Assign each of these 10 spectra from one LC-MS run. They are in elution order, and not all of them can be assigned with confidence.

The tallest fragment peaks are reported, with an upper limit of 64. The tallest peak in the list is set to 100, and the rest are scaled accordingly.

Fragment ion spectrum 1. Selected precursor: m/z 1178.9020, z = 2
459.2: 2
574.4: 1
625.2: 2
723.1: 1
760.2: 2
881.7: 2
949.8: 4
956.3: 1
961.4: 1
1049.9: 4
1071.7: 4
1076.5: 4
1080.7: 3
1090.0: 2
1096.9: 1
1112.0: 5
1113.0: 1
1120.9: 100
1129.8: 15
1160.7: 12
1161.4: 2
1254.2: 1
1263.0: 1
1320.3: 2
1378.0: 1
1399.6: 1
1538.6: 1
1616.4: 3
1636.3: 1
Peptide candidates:
#1 QEAES(+79.97)DS(+79.97)EDEDEEEDVGKR via the M+1 peak | 0.98
PTMs: phosphorylation on S5 and phosphorylation on S7; Chemical formula: C84H132N24O51P2; Monoisotopic mass: 2354.7949 Da; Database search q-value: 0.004; Protein match: Isoform 2 of Protein MAK16 homolog (Mak16, Q8BGS0-2); Position in protein: 193-211; Precursor neutral mass: 2355.789 Da (M+1 peak)
Interpreted peaks: 459.2 = y4 | 961.4 = y8 | 1076.5 = y9 | 1616.4 = y13 | 949.8 = y15²⁺ | 1049.9 = y17²⁺ | 723.1 = b6-NH3 | 1129.8 = p-H3PO4²⁺

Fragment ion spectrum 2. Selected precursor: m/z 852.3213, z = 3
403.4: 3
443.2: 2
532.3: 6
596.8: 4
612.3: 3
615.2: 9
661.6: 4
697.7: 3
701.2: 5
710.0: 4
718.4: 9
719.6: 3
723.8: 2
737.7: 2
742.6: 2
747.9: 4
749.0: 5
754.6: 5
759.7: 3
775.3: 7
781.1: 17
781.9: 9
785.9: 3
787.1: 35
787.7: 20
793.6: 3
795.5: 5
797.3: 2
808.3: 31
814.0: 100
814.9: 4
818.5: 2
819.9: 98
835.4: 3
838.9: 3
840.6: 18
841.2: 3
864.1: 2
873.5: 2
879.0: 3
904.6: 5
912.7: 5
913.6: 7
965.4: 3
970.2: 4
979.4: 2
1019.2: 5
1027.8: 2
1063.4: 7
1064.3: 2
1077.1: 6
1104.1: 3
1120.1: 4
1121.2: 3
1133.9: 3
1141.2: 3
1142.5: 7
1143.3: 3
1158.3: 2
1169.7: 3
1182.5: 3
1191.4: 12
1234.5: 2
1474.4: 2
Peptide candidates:
#1 RTEARS(+79.97)S(+79.97)DEENGPPSS(+79.97)PDLDR | 0.45
#2 RT(+79.97)EARSS(+79.97)DEENGPPSS(+79.97)PDLDR | 0.20
#3 RT(+79.97)EARS(+79.97)SDEENGPPSS(+79.97)PDLDR | 0.10
#4 RTEARS(+79.97)S(+79.97)DEENGPPS(+79.97)SPDLDR | 0.05
The doubt is over which residue is modified.
Protein match: Proline-rich AKT1 substrate 1 (Akt1s1, Q9D1F4); Position in protein: 198-218; Precursor neutral mass: 2553.942 Da
Interpreted peaks (top candidate): 615.2 = y5 | 1234.5 = y11 | 781.1 = b6 | 612.3 = b10-H3PO4²⁺ | 970.2 = b17-H3PO4²⁺ | 1027.8 = b18-H3PO4²⁺ | 718.4 = b11²⁺ or b18³⁺ | 819.9 = p-H3PO4³⁺

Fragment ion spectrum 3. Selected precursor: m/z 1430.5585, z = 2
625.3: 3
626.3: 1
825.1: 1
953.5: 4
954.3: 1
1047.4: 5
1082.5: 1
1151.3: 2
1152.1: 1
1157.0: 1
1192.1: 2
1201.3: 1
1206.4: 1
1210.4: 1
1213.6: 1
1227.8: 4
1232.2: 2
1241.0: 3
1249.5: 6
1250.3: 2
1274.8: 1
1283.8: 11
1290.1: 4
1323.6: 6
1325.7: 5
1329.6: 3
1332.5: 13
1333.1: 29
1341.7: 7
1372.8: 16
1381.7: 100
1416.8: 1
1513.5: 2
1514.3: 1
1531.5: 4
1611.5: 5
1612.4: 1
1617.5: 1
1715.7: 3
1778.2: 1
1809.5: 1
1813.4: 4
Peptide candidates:
#1 LPAPAKPEQDS(+79.97)DS(+79.97)DS(+79.97)EGAAEGPAGAPR | 0.85
PTMs: phosphorylation on S11, phosphorylation on S13 and phosphorylation on S15; Chemical formula: C108H173N32O53P3; Monoisotopic mass: 2859.1039 Da; Precursor error: -0.5 ppm; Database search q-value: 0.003; Protein match: NFATC2-interacting protein (Nfatc2ip, O09130); Position in protein: 69-95; Precursor neutral mass: 2859.102 Da
Interpreted peaks: 625.3 = y7 | 953.5 = y11 | 1082.5 = y12 | 1249.5 = y13 | 1531.5 = y15 | 1813.4 = y17 | 1290.1 = y24²⁺ | 1047.4 = b10 | 1329.6 = b12 | 1611.5 = b14 | 1715.7 = y17-H3PO4 | 1241.0 = y24-H3PO4²⁺ | 1809.5 = b16-H3PO4 | 1381.7 = p-H3PO4²⁺ | 626.3 = y7 M+1 | 954.3 = y11 M+1 | 1250.3 = y13 M+1 | 1612.4 = b14 M+1

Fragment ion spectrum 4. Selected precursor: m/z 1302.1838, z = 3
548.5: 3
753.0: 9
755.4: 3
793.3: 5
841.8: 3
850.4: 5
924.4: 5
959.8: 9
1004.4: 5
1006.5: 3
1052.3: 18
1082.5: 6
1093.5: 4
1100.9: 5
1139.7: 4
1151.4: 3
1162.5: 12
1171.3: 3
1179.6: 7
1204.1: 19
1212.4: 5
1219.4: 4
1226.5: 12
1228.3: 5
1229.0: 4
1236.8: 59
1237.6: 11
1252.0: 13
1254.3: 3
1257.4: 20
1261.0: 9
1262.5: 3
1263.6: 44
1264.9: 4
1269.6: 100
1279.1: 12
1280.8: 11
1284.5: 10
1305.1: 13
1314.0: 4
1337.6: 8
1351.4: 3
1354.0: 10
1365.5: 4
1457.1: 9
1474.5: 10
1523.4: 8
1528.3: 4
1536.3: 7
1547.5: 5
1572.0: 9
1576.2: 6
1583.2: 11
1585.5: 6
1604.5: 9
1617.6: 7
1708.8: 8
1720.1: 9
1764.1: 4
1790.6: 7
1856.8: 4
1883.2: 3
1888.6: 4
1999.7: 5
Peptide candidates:
#1 RLSESS(+79.97)ALKQPATPTAAES(+79.97)S(+79.97)EGEGEEGDDGGETESR | 0.20
#2 RLS(+79.97)ESSALKQPATPTAAES(+79.97)S(+79.97)EGEGEEGDDGGETESR | 0.15
#3 RLSES(+79.97)SALKQPATPTAAES(+79.97)S(+79.97)EGEGEEGDDGGETESR | 0.10
The doubt is over which residue is modified.
Precursor neutral mass: 3903.530 Da
Interpreted peaks (top candidate): 850.4 = y8 | 1151.4 = y11 | 1337.6 = y13 | 1523.4 = y15 | 1228.3 = y23²⁺ | 1279.1 = y24²⁺ | 1547.5 = y29²⁺ | 1583.2 = y30²⁺ | 1212.4 = y34³⁺ | 924.4 = b8 | 1052.3 = b9 | 959.8 = b18²⁺ | 1284.5 = b23²⁺ | 1528.3 = b28²⁺ | 1585.5 = b29²⁺ | 1004.4 = y10-H2O | 1888.6 = y18-H3PO4 | 1314.0 = y26-H3PO4²⁺ | 1354.0 = y26-H2O²⁺ | 1617.6 = y31-H3PO4²⁺ | 793.3 = b7-H2O | 1082.5 = b10-H3PO4 | 1162.5 = b10-H2O | 1536.3 = b29-H3PO4²⁺ | 1708.8 = b33-H3PO4²⁺ | 1263.6 = b24-H3PO4²⁺ or y12-NH3 | 1269.6 = p-H3PO4³⁺

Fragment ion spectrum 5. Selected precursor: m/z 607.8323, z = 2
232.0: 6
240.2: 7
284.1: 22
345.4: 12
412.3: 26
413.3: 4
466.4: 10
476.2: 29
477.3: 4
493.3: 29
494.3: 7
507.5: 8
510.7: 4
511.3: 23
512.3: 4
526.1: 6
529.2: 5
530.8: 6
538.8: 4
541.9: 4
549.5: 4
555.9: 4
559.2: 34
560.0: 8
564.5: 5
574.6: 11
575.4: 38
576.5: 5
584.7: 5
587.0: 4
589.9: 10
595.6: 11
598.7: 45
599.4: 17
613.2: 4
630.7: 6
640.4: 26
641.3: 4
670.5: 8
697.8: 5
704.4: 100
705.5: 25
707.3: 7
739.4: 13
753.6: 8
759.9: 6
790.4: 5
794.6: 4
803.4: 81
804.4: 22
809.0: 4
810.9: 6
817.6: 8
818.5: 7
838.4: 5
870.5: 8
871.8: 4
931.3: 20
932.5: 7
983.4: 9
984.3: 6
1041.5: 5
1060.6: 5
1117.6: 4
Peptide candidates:
#1 PGEKVEVMLGR | 0.99
PTMs: none; Chemical formula: C52H91N15O16S; Monoisotopic mass: 1213.6489 Da; Precursor error: +0.9 ppm; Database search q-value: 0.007; Protein match: RIKEN cDNA 1700013H16 gene (1700013H16Rik, Q9DAC5); Position in protein: 132-142; Precursor neutral mass: 1213.650 Da; Peptide ends: one end was not made by the enzyme
Interpreted peaks: 232.0 = y2 | 345.4 = y3 | 476.2 = y4 | 575.4 = y5 | 704.4 = y6 | 803.4 = y7 | 466.4 = y8²⁺ | 1060.6 = y9 | 530.8 = y9²⁺ | 1117.6 = y10 | 559.2 = y10²⁺ | 284.1 = b3 | 412.3 = b4 | 511.3 = b5 | 640.4 = b6 | 739.4 = b7 | 870.5 = b8 | 983.4 = b9 | 493.3 = b5-H2O | 598.7 = p-H2O²⁺ | 413.3 = b4 M+1 | 477.3 = y4 M+1 | 512.3 = b5 M+1 | 576.5 = y5 M+1 | 641.3 = b6 M+1 | 705.5 = y6 M+1 | 804.4 = y7 M+1 | 984.3 = b9 M+1

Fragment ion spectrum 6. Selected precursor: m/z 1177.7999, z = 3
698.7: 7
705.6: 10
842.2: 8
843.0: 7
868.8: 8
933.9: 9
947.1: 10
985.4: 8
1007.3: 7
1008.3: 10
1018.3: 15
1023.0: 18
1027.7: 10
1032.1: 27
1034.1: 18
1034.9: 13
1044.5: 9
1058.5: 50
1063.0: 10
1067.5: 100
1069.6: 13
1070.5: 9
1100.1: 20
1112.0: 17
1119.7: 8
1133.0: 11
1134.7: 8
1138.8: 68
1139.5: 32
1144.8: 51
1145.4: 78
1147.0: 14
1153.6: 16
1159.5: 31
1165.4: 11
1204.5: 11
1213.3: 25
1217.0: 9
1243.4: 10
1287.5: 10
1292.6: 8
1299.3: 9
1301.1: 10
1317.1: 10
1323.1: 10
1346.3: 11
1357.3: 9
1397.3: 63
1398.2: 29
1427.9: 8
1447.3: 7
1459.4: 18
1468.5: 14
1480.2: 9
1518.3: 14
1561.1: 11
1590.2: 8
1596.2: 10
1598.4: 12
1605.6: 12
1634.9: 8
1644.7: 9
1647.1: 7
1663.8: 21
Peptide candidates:
#1 KRSDC(+57.02)DSEEMEAES(+79.97)GTGLAPGSSPSQC(+57.02)SVS(+79.97)PK via the M+1 peak | 0.30
#2 KRSDC(+57.02)DSEEMEAESGT(+79.97)GLAPGSSPSQC(+57.02)SVS(+79.97)PK via the M+1 peak | 0.10
#3 KRSDC(+57.02)DSEEMEAES(+79.97)GTGLAPGSSPSQC(+57.02)S(+79.97)VSPK via the M+1 peak | 0.10
#4 KRSDC(+57.02)DSEEMEAES(+79.97)GTGLAPGSSPS(+79.97)QC(+57.02)SVSPK via the M+1 peak | 0.05
The doubt is over which residue is modified.
Precursor neutral mass: 3530.378 Da (M+1 peak)
Interpreted peaks (top candidate): 1069.6 = y9 | 1243.4 = y11 | 1397.3 = y13 | 1468.5 = y14 | 1147.0 = y22²⁺ | 1134.7 = y31³⁺ | 947.1 = b16²⁺ | 1032.1 = b18²⁺ | 1067.5 = b19²⁺ | 1561.1 = b29²⁺ | 1292.6 = y25-H3PO4²⁺ | 1023.0 = b18-H2O²⁺ | 1018.3 = b19-H3PO4²⁺ | 1138.8 = b22-H3PO4²⁺ | 1058.5 = y10-H3PO4 or b19-H2O²⁺ | 1144.8 = p-H3PO4³⁺ | 1070.5 = y9 M+1 | 1398.2 = y13 M+1

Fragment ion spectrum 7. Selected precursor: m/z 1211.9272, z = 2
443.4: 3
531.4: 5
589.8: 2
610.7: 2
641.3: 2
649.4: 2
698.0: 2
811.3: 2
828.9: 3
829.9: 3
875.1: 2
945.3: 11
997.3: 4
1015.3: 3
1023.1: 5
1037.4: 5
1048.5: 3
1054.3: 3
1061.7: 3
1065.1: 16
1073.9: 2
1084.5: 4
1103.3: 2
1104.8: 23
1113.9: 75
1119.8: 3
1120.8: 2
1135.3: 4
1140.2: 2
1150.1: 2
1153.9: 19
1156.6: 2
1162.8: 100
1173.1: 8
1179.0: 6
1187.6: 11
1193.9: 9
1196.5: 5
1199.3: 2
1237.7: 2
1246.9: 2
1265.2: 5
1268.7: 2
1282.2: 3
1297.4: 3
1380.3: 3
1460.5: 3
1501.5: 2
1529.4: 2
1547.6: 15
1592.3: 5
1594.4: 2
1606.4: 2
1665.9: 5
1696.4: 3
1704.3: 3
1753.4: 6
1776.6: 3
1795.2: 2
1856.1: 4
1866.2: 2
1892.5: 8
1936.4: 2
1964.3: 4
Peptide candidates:
#1 AKGGEEEEDT(+79.97)S(+79.97)DS(+79.97)DSDGLTLK | 0.65
#2 AKGGEEEEDT(+79.97)S(+79.97)DSDS(+79.97)DGLTLK | 0.15
#3 AKGGEEEEDT(+79.97)SDS(+79.97)DS(+79.97)DGLTLK | 0.10
The doubt is over which residue is modified.
Protein match: Death-inducer obliterator 1 (Dido1, Q8C9B9); Position in protein: 139-159; Precursor neutral mass: 2421.840 Da
Interpreted peaks (top candidate): 531.4 = y5 | 1015.3 = y9 | 1297.4 = y11 | 443.4 = b5 | 945.3 = b9 | 1892.5 = b16 | 997.3 = y9-H2O | 1460.5 = y12-H2O | 1592.3 = b14-H3PO4 | 1547.6 = a13 | 1162.8 = p-H3PO4²⁺

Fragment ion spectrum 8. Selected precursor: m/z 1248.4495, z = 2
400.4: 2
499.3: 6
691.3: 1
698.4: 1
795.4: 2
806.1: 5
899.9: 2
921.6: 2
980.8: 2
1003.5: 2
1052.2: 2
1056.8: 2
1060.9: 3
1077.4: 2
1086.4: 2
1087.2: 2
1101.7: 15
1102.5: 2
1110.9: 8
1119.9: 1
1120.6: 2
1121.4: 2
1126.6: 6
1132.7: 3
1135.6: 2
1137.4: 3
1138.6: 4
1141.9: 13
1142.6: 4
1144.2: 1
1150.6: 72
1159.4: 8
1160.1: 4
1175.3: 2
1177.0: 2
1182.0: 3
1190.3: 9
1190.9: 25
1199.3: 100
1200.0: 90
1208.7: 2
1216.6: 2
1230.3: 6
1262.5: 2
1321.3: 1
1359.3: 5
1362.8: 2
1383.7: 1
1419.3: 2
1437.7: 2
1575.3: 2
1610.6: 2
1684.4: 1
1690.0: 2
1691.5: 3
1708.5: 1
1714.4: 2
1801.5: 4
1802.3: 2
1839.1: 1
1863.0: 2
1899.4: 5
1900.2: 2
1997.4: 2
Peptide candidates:
#1 KRVDS(+79.97)ES(+79.97)DS(+79.97)DSEDDINSVMK | 0.90
PTMs: phosphorylation on S5, phosphorylation on S7 and phosphorylation on S9; Chemical formula: C88H149N26O50P3S; Monoisotopic mass: 2494.8849 Da; Precursor error: -0.2 ppm; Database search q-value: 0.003; Protein match: Nipped-B-like protein (Nipbl, Q6KCD5); Position in protein: 2499-2518; Precursor neutral mass: 2494.884 Da
Interpreted peaks: 691.3 = y6 | 806.1 = y7 | 1137.4 = y10 | 1997.4 = y16 | 499.3 = b4 | 1359.3 = b10 | 1120.6 = y10-NH3 | 1899.4 = y16-H3PO4 | 1060.9 = b18-H3PO4²⁺ | 1126.6 = b19-H3PO4²⁺ | 1199.3 = p-H3PO4²⁺

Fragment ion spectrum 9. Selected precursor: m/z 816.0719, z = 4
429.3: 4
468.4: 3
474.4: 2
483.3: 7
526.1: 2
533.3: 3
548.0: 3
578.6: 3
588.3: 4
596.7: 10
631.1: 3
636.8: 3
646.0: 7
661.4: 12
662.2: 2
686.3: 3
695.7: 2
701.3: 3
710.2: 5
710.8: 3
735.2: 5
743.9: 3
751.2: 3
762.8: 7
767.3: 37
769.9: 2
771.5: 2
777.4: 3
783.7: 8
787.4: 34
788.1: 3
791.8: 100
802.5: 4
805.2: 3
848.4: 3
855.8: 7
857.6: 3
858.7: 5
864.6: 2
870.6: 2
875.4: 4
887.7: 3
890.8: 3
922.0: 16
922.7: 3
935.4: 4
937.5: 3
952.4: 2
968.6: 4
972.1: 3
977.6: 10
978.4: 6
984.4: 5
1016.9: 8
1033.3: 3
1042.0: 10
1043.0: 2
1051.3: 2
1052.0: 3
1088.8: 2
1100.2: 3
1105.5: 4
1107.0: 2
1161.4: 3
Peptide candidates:
#1 NVRS(+79.97)DVS(+79.97)DQEEDEES(+79.97)ERC(+57.02)PVSINLSK | 0.70
#2 NVRS(+79.97)DVS(+79.97)DQEEDEESERC(+57.02)PVSINLS(+79.97)K | 0.10
#3 NVRS(+79.97)DVS(+79.97)DQEEDEESERC(+57.02)PVS(+79.97)INLSK | 0.10
The doubt is over which residue is modified.
Protein match: Pericentriolar material 1 protein (Pcm1, Q9R0L6); Position in protein: 1763-1788; Precursor neutral mass: 3260.258 Da
Interpreted peaks (top candidate): 661.4 = y6 | 857.6 = y8 | 922.0 = y15²⁺ | 1016.9 = y24³⁺ | 1033.3 = b8 | 1161.4 = b9 | 1042.0 = y17-H2O²⁺ | 935.4 = b8-H3PO4 | 596.7 = b10-H3PO4²⁺ | 783.7 = b13-H3PO4²⁺ | 977.6 = y16-H2O²⁺ or b24-H3PO4³⁺ | 791.8 = p-H3PO4⁴⁺ | 662.2 = y6 M+1

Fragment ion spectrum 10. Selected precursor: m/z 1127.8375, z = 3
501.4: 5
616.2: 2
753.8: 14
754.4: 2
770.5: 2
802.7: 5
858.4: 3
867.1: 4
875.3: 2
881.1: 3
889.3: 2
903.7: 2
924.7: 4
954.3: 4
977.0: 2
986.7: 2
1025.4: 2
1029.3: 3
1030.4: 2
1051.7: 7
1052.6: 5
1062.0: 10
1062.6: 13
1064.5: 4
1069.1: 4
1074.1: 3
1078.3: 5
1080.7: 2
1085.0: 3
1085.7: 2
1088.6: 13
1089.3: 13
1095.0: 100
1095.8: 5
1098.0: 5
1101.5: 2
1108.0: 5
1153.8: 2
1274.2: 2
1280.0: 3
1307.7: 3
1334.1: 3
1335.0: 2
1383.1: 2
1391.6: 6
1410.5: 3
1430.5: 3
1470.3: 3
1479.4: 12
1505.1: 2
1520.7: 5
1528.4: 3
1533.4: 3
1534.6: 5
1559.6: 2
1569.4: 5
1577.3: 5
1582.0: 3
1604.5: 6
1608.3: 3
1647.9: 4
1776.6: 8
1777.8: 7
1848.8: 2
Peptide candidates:
#1 KVPVPEGLDLDAWINEPPS(+79.97)DSES(+79.97)EDEKPK via the M+1 peak | 0.45
#2 KVPVPEGLDLDAWINEPPS(+79.97)DS(+79.97)ESEDEKPK via the M+1 peak | 0.35
#3 KVPVPEGLDLDAWINEPPSDS(+79.97)ES(+79.97)EDEKPK via the M+1 peak | 0.20
The doubt is over which residue is modified.
Protein match: AP-3 complex subunit delta-1 (Ap3d1, O54774); Position in protein: 614-642; Precursor neutral mass: 3380.491 Da (M+1 peak)
Interpreted peaks (top candidate): 501.4 = y4 | 616.2 = y5 | 1410.5 = y11 | 1604.5 = y13 | 1074.1 = y17²⁺ | 1479.4 = y25²⁺ | 1577.3 = y27²⁺ | 1647.9 = b15 | 1383.1 = b24²⁺ | 753.8 = y13-H3PO4²⁺ | 875.3 = y15-H3PO4²⁺ | 1078.3 = b20-H3PO4²⁺ | 1334.1 = b24-H3PO4²⁺ | 1391.6 = b25-H3PO4²⁺ | 1095.0 = p-H3PO4³⁺

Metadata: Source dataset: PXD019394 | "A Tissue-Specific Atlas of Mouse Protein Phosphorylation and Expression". The sample was taken from Mus musculus. Digestion enzyme: trypsin. Acquisition: CID on LTQ Orbitrap. MS2 resolution: low (0.5 m/z tolerance).